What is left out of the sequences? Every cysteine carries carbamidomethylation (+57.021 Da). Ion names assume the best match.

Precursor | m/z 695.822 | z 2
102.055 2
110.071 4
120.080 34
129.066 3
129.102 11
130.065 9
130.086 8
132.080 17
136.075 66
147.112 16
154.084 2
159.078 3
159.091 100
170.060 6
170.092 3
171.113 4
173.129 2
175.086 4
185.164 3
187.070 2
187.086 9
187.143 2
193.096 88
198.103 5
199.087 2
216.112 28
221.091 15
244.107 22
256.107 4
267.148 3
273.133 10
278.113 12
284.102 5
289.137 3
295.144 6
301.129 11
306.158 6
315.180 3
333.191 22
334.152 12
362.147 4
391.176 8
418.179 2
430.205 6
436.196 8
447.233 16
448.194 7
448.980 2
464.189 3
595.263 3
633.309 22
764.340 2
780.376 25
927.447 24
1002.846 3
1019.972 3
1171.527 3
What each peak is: 147.112 y1 +K, 333.191 y2 +W, 447.233 y3 +N, 633.309 y4 +W, 780.376 y5 +F, 927.447 y6 +F, 221.091 b2 +GY, 278.113 b3 +G, 464.189 b4 +W, 129.102 y1-H2O, 130.086 y1-NH3, 315.180 y2-H2O, 430.205 y3-NH3, 193.096 a2, 436.196 a4, 216.112 int(GW-CO), 244.107 int(GW), 267.148 int(FF-CO), 273.133 int(WN-CO), 295.144 int(FF), 301.129 int(WN), 306.158 int(WF-CO), 334.152 int(WF), 391.176 int(GWF), 448.194 int(FWN), 595.263 int(FFWN), 120.080 Imm-F, 136.075 Imm-Y, 159.091 Imm-W
Best hit: GYGWFFWNWK
Est. probability: 99%
Other contenders: none in contention
Modifications: none
Elemental formula: C74H83N15O13
Calculated monoisotopic mass: 1389.6295 Da
Cleavages seen: 8 of 9
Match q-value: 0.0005
Precursor neutral mass: 1389.629 Da
Stretches of unproven order: G1-Y2

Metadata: Species: Saccharomycopsis capsularis. Protease for the digest: trypsin. Measured on Q Exactive. Peaks come from MaxQuant's processed lists, in which most multiply charged fragments are given as 1+.